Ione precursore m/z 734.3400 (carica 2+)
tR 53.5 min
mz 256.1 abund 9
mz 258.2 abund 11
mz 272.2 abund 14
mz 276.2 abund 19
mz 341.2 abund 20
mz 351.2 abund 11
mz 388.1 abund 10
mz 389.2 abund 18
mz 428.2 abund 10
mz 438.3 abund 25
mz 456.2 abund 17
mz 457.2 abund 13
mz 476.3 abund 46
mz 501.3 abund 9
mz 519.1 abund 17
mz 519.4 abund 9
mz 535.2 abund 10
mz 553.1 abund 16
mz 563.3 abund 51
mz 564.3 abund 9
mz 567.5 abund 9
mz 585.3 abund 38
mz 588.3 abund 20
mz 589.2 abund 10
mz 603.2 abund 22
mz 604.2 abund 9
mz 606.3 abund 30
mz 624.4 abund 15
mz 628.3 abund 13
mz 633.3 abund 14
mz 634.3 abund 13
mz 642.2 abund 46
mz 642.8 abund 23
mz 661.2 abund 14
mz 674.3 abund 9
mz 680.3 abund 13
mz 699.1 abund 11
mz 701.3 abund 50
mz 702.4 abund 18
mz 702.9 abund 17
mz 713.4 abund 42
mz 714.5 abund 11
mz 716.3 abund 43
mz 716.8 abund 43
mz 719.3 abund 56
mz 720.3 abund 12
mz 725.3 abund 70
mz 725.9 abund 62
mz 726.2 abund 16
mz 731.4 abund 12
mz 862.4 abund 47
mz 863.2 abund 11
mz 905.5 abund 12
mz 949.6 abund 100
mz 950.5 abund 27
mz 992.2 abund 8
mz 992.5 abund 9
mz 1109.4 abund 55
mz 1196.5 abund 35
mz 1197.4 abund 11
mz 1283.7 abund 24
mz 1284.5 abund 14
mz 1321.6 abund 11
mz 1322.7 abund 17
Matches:
1) ALSSC[Carbamidomethyl]SMPASSIEK (0.99)
Calculated monoisotopic mass: 1466.6745 Da
Error: -6.2 ppm
Intensity explained: 55%
Bonds covered: 12 of 13
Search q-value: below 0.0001
Measured neutral mass: 1466.665 Da
Stretches of unproven order: P8-A9
Assignments: {"949.6": "y(9)", "725.3": "p-H2O++", "719.3": "b(7)-H2O", "1109.4": "y(10)", "563.3": "y(5)", "862.4": "y(8)", "476.3": "y(4)", "642.2": "y(12)++", "1196.5": "y(11)", "606.3": "b(6)", "950.5": "y(9) 13C", "1283.7": "y(12)", "588.3": "b(6)-H2O", "341.2": "b(4)-H2O", "276.2": "y(2)", "389.2": "y(3)", "519.1": "b(5)", "272.2": "b(3)", "720.3": "b(7)-H2O 13C", "905.5": "b(9)", "731.4": "y(7)", "1321.6": "b(13)", "258.2": "y(2)-H2O", "699.1": "y(13)++", "1197.4": "y(11) 13C", "589.2": "b(6)-H2O 13C", "992.5": "b(10)", "501.3": "b(5)-H2O", "564.3": "y(5) 13C"}

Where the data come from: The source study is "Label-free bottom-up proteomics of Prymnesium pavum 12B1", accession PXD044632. The sample under study is from Prymnesium parvum. Conditions of this sample: strain: 12B1; material: lyophilized cell pellet; extract: tryptic peptides (urea/SDS lysate). The proteins had been digested by trypsin. The measurements used Orbitrap Fusion as the mass spectrometer and CID for fragmentation. The fragment scans are low resolution (about ±0.5 m/z).